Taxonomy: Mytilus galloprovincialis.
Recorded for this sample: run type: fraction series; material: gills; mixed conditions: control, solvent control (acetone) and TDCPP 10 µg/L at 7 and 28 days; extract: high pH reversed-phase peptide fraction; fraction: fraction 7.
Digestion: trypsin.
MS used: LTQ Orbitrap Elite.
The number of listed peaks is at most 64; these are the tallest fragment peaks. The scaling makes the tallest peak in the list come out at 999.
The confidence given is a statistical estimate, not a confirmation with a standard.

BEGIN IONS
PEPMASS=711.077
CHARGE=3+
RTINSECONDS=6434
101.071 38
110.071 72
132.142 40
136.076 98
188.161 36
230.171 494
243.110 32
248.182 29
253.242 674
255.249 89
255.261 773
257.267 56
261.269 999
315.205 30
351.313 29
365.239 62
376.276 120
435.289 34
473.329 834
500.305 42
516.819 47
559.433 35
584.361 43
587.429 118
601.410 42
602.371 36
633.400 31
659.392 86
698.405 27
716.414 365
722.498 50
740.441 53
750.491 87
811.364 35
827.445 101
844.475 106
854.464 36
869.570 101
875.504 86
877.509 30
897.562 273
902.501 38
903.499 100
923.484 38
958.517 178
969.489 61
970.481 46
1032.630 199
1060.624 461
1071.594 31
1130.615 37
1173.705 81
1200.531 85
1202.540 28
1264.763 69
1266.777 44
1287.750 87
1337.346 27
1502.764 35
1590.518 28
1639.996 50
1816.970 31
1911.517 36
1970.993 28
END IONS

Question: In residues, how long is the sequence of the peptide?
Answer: It has 12 residues.

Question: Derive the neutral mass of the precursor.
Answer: That works out to 2130.209 Da: (m/z − 1.00728) × 3.

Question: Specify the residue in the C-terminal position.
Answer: K (lysine).

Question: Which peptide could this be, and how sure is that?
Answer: (+229.16)-K(+229.16)YFYINQGGEPK(+229.16)
Match probability: 0.99
Could also be: none close

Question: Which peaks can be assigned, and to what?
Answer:
- imm. Q, 101.07
- imm. Y, 136.08
- tag ion, 230.17
- int NQ, 243.11
- y1, 376.28
- y2, 473.33
- a1, 559.43
- y3-H2O, 584.36
- b1, 587.43
- y3, 602.37
- y4, 659.39
- y5-H2O, 698.41
- y5, 716.41
- a2, 722.50
- b2, 750.49
- y6-NH3, 827.45
- y6, 844.48
- a3, 869.57
- b3, 897.56
- y7, 958.52
- a4, 1032.63
- b4, 1060.62
- y8, 1071.59
- b5, 1173.71
- b6, 1287.75